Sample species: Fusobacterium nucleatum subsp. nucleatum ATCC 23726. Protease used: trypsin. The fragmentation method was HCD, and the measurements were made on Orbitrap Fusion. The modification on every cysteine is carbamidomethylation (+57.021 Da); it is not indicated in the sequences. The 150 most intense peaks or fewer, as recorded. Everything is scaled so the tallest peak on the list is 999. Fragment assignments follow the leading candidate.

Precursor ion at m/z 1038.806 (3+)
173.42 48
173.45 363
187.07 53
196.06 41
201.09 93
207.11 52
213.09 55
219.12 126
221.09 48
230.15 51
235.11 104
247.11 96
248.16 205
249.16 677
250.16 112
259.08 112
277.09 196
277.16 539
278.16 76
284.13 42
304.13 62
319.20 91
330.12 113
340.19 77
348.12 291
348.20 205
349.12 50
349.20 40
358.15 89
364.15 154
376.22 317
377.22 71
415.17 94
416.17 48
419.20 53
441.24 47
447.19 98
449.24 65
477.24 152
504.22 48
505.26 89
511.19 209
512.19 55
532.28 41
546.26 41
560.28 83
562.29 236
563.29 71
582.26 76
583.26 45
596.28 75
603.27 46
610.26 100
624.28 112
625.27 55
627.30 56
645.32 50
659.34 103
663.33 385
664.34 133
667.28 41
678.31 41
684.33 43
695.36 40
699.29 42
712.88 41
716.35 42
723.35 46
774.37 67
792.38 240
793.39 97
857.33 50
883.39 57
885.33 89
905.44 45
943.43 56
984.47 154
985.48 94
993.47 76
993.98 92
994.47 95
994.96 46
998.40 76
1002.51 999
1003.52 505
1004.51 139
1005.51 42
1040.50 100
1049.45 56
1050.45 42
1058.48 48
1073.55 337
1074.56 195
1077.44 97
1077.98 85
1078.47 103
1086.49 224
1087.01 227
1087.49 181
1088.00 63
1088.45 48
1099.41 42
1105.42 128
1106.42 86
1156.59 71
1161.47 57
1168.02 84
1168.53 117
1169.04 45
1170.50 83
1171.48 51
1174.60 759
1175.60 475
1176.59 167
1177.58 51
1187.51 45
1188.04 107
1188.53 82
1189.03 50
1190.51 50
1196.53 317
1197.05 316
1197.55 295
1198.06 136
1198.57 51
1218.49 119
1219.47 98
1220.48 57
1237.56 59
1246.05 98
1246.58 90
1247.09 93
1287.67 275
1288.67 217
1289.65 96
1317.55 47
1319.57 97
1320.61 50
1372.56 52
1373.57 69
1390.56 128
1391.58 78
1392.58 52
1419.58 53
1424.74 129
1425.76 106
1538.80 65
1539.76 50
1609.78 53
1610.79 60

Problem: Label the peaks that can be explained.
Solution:
- y2, 248.16
- y3, 319.20
- y4, 376.22
- y5, 505.26
- y6, 562.29
- y7, 663.33
- y8, 792.38
- y9, 905.44
- y10, 1002.51
- y11, 1073.55
- y12, 1174.60
- y13, 1287.67
- y14, 1424.74
- y14²⁺, 712.88
- y15, 1538.80
- y19²⁺, 993.47
- y21²⁺, 1086.49
- y22²⁺, 1168.02
- y23²⁺, 1196.53
- y24²⁺, 1246.05
- y25²⁺, 1319.57
- b2, 277.16
- b3, 348.20
- b4, 477.24
- b5, 624.28
- b6, 723.35
- b8, 943.43
- b12, 1390.56
- y2-H2O, 230.15
- y7-H2O, 645.32
- y8-H2O, 774.37
- y12-H2O, 1156.59
- y19-H2O²⁺, 984.47
- y20-NH3²⁺, 1049.45
- y21-NH3²⁺, 1077.98
- y23-H2O²⁺, 1187.51
- y23-NH3²⁺, 1188.04
- y24-NH3²⁺, 1237.56
- b6-CH4SO, 659.34
- b12-H2O, 1372.56
- a2, 249.16
- a5, 596.28
- internal GE, 187.07
- internal AE, 201.09
- internal YA-CO, 207.11
- internal M(ox)V-CO, 219.12
- internal GY, 221.09
- internal YA, 235.11
- internal M(ox)V, 247.11
- internal EM(ox)-H2O, 259.08
- internal EM(ox), 277.09
- internal M(ox)VG, 304.13
- internal PIE, 340.19
- internal AEM(ox), 348.12
- internal YAE, 364.15
- internal PIET, 441.24
- internal AEM(ox)V, 447.19
- internal YAEM(ox), 511.19
- internal PIETGE, 627.30
- a2+i, 250.16
- b2+i, 278.16
- y4+i, 377.22
- internal YAEM(ox)+i, 512.19
- y6+i, 563.29
- y7+i, 664.34
- y8+i, 793.39
- y10+i, 1003.52
- y10+2i, 1004.51
- y11+i, 1074.56
- y12+i, 1175.60
- y12+2i, 1176.59
- y23-NH3²⁺+i, 1188.53
- y23-NH3²⁺+2i, 1189.03
- y13+i, 1288.67
- b12-H2O+i, 1373.57

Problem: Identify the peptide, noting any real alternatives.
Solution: IYAEM(ox)VGYGETCDANHITAPIETGEGATK [0.99]